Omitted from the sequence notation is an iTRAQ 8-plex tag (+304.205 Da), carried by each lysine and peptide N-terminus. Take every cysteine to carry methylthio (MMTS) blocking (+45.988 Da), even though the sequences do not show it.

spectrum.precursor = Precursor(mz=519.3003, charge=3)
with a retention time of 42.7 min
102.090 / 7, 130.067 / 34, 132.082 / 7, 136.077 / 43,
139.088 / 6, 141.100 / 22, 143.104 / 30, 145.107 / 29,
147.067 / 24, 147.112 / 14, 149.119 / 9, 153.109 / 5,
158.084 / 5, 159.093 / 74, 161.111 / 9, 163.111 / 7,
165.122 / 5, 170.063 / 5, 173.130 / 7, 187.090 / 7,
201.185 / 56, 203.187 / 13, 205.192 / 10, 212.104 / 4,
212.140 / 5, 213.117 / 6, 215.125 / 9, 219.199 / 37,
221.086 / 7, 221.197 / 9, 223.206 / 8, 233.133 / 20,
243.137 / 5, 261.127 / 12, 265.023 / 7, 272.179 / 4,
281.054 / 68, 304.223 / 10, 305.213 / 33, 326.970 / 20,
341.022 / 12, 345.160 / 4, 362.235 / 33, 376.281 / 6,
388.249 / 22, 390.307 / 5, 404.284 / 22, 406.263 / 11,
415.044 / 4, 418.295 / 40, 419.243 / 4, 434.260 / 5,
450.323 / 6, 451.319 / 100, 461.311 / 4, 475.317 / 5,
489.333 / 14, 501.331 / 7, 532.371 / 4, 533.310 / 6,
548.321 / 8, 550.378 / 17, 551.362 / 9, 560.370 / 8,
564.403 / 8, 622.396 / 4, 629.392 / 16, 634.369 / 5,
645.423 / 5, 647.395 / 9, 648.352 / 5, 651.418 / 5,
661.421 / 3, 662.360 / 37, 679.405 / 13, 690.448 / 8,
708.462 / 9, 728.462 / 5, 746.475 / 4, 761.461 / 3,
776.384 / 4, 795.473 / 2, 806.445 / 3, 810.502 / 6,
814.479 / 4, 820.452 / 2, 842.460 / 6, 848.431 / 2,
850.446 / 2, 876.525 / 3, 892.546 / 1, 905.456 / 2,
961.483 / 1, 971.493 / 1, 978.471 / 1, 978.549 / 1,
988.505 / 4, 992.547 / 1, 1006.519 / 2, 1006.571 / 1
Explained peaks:
y1	451.319
y2	550.378
y4	708.462
b1	362.235
b2	548.321
b3	662.360
b4	848.431
b5	905.456
b6	1006.519
y4-H2O	690.448
y5-H2O	876.525
b6-H2O	988.505
a3	634.369
imm(W)	159.093
whole tag	305.213
Leading candidate: GWNWGTVK
Certainty: 0.99
Calculated mass: 1554.8768 Da | Error: +1.4 ppm | Matched intensity: 27% | Cleavages seen: 7 of 7 | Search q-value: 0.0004 | Species: Homo sapiens | Neutral mass: 1554.879 Da

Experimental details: Taxonomy: Homo sapiens. Recorded for this sample: strain: Calu-3; material: cells. The protease here was trypsin. Acquisition instrument: TripleTOF 5600.